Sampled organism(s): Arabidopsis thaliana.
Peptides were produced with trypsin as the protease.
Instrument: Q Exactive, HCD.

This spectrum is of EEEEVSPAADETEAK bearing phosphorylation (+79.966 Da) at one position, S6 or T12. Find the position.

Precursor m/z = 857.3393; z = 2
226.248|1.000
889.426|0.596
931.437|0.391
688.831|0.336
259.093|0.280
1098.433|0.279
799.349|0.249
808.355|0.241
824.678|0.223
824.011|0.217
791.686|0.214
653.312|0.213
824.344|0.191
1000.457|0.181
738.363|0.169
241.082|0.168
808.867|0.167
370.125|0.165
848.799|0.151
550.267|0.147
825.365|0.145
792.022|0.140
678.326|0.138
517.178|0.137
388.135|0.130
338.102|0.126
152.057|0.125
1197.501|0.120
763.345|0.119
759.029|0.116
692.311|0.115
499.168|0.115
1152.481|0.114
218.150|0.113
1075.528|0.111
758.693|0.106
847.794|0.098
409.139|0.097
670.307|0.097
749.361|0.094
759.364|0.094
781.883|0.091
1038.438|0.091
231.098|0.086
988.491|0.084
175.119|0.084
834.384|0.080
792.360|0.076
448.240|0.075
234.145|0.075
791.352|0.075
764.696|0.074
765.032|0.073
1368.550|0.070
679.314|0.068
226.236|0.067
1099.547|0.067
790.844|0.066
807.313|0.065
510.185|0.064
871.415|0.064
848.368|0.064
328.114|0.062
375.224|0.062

Localized to S6: EEEEVS(ph)PAADETEAK. y6 at 692.311, y7 at 763.345 and y9 at 931.437 can be matched with the modification on S6, but not with it on T12.

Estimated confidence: near certain, 99%
Peak identities:
218.150: y2
231.098: a2
241.082: b2-H2O
259.093: b2
370.125: b3-H2O
388.135: b3
448.240: y4
499.168: b4-H2O
517.178: b4
550.267: y11-H3PO4 2+
679.314: y13-H3PO4 2+
692.311: y6
763.345: y7
808.355: prec-H3PO4 2+
834.384: y8
931.437: y9
1000.457: y10-H3PO4
1098.433: y10
1197.501: y11